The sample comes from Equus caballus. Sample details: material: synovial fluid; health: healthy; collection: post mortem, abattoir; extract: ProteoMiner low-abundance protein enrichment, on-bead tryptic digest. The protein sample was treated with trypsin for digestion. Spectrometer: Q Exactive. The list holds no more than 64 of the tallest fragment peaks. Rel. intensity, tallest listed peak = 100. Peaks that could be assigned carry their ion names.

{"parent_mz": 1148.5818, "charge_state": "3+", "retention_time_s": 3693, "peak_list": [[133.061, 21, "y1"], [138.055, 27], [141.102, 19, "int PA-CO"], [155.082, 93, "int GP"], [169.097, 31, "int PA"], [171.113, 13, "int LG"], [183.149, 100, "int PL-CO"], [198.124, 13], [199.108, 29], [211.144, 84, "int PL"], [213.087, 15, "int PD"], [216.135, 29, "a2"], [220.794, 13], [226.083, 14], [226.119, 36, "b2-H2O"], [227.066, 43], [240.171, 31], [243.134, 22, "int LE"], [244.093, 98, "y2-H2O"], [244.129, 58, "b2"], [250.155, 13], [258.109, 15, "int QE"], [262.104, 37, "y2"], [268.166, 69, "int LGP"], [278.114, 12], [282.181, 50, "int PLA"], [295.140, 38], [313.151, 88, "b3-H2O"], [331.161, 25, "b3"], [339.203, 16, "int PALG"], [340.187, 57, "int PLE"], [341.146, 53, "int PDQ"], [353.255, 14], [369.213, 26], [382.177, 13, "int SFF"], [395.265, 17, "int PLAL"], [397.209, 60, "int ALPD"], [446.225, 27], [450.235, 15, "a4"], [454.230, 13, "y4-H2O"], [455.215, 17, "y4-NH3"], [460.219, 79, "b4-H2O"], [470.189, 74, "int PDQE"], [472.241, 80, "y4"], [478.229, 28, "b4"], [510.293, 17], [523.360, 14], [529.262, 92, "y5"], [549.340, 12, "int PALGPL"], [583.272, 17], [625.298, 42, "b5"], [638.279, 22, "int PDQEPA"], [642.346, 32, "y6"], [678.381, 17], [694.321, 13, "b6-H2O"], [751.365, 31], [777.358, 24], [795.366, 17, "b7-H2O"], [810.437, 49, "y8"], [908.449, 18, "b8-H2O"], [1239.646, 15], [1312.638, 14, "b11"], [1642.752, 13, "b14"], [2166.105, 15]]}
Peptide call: [Carbamidomethyl]-VSSFFSTLKEESQDKPLALPDQEPALGPLEN
Estimated probability: 40%
Neutral mass: 3442.724 Da